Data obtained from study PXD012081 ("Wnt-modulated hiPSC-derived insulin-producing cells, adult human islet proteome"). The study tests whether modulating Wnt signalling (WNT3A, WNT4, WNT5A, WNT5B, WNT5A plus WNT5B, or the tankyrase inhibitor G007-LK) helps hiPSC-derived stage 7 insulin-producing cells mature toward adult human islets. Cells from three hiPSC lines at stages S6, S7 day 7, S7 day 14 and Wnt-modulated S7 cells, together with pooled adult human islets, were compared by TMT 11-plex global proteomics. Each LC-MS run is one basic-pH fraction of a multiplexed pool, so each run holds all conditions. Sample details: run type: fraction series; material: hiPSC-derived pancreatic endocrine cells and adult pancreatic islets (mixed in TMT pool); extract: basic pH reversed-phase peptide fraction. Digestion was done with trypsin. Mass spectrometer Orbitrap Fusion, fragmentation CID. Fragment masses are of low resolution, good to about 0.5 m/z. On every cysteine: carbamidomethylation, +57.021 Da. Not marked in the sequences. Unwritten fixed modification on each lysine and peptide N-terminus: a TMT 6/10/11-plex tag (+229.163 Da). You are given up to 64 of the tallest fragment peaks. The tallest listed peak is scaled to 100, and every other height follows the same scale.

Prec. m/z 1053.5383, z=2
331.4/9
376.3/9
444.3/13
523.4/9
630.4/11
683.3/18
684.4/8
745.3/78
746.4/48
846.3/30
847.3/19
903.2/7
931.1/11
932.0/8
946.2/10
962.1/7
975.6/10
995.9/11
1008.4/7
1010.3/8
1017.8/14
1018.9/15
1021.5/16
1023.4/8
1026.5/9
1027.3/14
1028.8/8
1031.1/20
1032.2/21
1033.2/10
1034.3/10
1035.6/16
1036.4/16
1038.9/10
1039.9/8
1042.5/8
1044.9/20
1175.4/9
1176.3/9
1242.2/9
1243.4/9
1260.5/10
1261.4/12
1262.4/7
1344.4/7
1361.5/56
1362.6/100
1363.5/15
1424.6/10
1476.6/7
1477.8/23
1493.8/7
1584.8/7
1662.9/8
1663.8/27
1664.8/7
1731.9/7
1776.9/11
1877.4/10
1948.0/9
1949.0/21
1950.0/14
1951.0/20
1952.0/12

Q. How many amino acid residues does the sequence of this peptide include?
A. Residue count: 13.

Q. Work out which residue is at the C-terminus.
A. K, that is, lysine.

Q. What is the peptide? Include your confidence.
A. {"TIWDGEETVYCFK": "99%"}

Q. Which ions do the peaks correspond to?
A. 331.4 is b1 | 376.3 is y1 | 444.3 is b2 | 523.4 is y2 | 630.4 is b3 | 683.3 is y3 | 684.4 is y3 13C | 745.3 is b4 | 746.4 is b4 13C | 846.3 is y4 | 847.3 is y4 13C | 1042.5 is b7-H2O | 1175.4 is y7 | 1260.5 is b9 | 1361.5 is y9 | 1476.6 is y10 | 1662.9 is y11

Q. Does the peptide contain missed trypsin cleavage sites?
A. No site was missed.

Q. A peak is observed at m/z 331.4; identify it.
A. mz=331.4; ion=b1; description=the first residue (T), charge 1+

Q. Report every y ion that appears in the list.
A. y1, y2, y3, y4, y7, y9, y10 and y11.